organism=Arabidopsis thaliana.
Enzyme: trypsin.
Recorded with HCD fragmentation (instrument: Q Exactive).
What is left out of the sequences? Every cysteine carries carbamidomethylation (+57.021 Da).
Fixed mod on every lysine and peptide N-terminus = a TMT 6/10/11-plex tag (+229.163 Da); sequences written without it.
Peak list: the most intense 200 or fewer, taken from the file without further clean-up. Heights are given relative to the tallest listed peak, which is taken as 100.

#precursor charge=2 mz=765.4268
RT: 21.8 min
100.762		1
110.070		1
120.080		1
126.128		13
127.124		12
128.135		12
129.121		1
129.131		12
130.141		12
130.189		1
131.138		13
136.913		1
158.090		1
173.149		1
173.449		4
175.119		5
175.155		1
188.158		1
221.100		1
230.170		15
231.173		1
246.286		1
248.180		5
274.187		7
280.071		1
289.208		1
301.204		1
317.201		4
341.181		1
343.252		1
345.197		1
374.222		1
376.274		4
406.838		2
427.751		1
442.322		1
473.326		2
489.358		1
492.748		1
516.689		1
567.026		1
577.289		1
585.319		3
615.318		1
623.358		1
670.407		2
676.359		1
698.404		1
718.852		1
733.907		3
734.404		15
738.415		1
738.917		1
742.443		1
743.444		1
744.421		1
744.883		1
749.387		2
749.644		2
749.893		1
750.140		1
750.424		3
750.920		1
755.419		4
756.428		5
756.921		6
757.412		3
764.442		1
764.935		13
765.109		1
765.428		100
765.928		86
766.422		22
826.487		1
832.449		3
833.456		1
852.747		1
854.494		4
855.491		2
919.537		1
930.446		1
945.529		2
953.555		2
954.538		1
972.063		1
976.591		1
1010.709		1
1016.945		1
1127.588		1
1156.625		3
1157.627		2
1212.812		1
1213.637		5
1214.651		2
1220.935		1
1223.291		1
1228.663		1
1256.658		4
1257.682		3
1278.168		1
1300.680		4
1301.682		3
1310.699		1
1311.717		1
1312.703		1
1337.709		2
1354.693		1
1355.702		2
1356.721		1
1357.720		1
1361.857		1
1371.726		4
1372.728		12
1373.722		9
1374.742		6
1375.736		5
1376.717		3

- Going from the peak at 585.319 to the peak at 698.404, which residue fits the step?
  The spacing of 113.085 matches leucine or isoleucine (L/I), whose residue mass is 113.084.

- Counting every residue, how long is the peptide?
  13 residues long.

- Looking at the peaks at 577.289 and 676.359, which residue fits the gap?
  The difference is 99.070, which corresponds to valine (V), residue mass 99.068.

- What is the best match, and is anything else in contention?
  1. SGPNLGVVSSEVR | 0.99

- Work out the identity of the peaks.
  - parent²⁺, 765.428
- parent²⁺ M+1, 765.928
- tag ion, 230.170
- tag reporter, 131.138
- tag reporter, 126.128
- tag reporter, 127.124
- tag reporter, 128.135
- tag reporter, 130.141
- tag reporter, 129.131
- y2, 274.187
- parent-NH3²⁺, 756.921
- parent-H2O²⁺, 756.428
- y1, 175.119
- y12, 1213.637
- b7, 854.494
- b6, 755.419
- b11, 1256.658
- b1, 317.201
- b4, 585.319
- y8, 832.449
- y7-H2O, 757.412
- y11, 1156.625
- y12 M+1, 1214.651
- b8, 953.555
- y9, 945.529
- b7 M+1, 855.491
- y11 M+1, 1157.627
- a5, 670.407
- b12-H2O, 1337.709
- y1-NH3, 158.090
- y5, 577.289
- a1, 289.208
- b5, 698.404
- a11, 1228.663
- y8 M+1, 833.456
- y6, 676.359
- b2, 374.222
- tag ion M+1, 231.173